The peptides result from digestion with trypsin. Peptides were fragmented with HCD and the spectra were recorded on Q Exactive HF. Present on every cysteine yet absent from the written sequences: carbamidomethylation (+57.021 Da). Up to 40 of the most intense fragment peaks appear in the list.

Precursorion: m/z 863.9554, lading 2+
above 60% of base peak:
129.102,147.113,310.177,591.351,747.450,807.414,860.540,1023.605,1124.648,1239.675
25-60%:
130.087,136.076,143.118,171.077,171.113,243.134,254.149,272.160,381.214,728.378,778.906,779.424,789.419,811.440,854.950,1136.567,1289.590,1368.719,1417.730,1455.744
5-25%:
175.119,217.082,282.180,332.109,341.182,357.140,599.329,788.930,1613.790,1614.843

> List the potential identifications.
IGTSEDTYIRPLAYK - 99%

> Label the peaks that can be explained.
y9 = 1124.648, y10 = 1239.675, y2 = 310.177, y6 = 747.450, y7 = 860.540, y1 = 147.113, y1-H2O = 129.102, y8 = 1023.605, y5 = 591.351, y14²⁺ = 807.414, y11 = 1368.719, b2 = 171.113, y12 = 1455.744, a2 = 143.118, y1-NH3 = 130.087, Y immonium = 136.076, y3 = 381.214, b3 = 272.160, parent-H2O²⁺ = 854.950, y12²⁺ = 728.378, b10 = 1136.567, b3-H2O = 254.149, b13 = 1417.730, y13²⁺ = 778.906, int PLA = 282.180, b4-H2O = 341.182, int SED = 332.109, int SE = 217.082

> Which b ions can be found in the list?
b2, b3, b10 and b13.

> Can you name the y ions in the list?
y1, y2, y3, y5, y6, y7, y8, y9, y10, y11, y12, y13 and y14.

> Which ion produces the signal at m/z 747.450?
m/z 747.450 corresponds to y6, i.e. the last 6 residues (RPLAYK), charge 1+.

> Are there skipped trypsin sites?
Count: 0.